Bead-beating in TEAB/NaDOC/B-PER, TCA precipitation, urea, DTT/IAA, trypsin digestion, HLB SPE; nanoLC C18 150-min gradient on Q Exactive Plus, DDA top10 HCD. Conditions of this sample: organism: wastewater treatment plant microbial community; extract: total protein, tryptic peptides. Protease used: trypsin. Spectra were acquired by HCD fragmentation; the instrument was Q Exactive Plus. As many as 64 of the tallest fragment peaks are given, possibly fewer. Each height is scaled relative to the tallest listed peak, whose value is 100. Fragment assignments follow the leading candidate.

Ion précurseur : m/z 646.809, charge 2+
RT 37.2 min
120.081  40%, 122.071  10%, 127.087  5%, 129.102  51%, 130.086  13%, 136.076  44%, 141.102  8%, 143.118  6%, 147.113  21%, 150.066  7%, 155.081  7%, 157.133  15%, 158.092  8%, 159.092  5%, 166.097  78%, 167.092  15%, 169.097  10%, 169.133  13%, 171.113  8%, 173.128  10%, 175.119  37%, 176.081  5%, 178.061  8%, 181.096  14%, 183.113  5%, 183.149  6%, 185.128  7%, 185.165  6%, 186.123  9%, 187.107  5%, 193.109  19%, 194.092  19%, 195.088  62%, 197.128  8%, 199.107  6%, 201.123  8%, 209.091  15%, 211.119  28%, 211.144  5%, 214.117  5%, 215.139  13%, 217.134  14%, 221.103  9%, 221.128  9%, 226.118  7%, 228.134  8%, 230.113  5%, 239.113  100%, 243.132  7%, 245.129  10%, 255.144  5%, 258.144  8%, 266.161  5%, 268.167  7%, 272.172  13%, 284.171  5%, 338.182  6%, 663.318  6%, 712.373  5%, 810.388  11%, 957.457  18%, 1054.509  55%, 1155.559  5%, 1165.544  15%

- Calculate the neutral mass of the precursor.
  1291.603 Da [(m/z − 1.00728) × 2].

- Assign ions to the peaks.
  272.172 = y2, 663.318 = y5, 810.388 = y6, 957.457 = y7, 1054.509 = y8, 1155.559 = y9, 239.113 = b2, 255.144 = y2-17, 221.103 = b2-18, 211.119 = a2, 120.081 = immonium F, 136.076 = immonium Y

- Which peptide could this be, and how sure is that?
  #1 HTPFFNNYRP (confidence 99%)

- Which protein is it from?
  Elongation factor Tu (tuf, A0ABX1TV32, Candidatus Accumulibacter), residues 322 to 331 (shared; other genes: 1).

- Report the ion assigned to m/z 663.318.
  Identity of m/z 663.318: y5 - the last 5 residues (NNYRP), charge 1+.

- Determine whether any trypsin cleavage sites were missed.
  None.

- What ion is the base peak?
  The signal at m/z 239.113 corresponds to b2, namely the first 2 residues (HT), charge 1+.